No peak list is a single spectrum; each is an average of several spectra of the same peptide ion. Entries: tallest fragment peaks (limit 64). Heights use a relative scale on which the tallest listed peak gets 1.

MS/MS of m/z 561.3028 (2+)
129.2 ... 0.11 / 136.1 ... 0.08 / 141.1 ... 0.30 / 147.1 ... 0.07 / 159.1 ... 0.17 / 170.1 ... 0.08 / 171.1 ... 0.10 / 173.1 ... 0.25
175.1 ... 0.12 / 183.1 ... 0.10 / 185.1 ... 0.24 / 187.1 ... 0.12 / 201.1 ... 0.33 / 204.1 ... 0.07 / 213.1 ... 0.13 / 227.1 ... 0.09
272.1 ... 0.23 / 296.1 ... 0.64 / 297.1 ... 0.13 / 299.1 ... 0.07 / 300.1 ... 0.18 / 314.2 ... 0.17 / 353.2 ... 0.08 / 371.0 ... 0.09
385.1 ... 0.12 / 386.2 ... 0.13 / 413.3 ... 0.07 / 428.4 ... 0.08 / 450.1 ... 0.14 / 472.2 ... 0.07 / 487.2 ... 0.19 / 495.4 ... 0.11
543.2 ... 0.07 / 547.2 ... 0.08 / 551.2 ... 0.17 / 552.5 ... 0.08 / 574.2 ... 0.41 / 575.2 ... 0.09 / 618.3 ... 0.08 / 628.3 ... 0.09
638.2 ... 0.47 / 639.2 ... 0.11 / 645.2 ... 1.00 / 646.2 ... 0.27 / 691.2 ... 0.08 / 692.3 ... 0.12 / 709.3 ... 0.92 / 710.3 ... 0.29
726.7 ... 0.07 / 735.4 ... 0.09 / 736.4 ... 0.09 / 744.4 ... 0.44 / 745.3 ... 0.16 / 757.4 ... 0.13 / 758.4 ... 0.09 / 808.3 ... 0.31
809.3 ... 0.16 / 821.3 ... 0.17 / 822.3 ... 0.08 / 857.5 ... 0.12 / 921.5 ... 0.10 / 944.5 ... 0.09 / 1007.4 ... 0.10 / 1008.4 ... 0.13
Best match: LSLVASTGAM[Oxidation]R
How sure: 0.99
Mods: oxidation on M10 | Chemical formula: C46H84N14O16S | Calculated monoisotopic mass: 1120.5910 Da | Share of listed intensity explained: 41% | Bonds covered: 8 of 10 | Order not shown by the fragments: G8-M10
Marked peaks:
175.1: y1
450.1: y4
551.2: y5
638.2: y6
709.3: y7
808.3: y8
921.5: y9
1008.4: y10
201.1: b2
314.2: b3
413.3: b4
691.2: y7-H2O
692.3: y7-NH3
183.1: b2-H2O
296.1: b3-H2O
173.1: a2
543.2: a6
639.2: y6+i
710.3: y7+i
809.3: y8+i

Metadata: This sample is of Zea mays origin. These are HCD spectra. Expect fragment mass errors of up to 0.5 m/z.